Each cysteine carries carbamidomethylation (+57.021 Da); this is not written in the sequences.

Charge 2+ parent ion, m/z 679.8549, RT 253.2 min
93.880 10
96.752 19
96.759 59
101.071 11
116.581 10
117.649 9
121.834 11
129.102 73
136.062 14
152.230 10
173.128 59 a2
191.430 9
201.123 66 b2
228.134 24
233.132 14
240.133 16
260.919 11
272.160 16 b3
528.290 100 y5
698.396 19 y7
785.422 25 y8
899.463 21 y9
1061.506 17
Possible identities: {"SLASTNSGLPANAR": "90%"}
Molecular formula: C55H95N19O21; Share of listed intensity explained: 49%; Cleavages seen: 6 of 13; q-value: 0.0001; Precursor neutral mass: 1357.695 Da

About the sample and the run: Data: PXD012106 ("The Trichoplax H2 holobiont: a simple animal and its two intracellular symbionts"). Sample origin: Trichoplax sp. H2. The peptides come from proteins digested with trypsin. How were the spectra acquired? On Q Exactive, using HCD.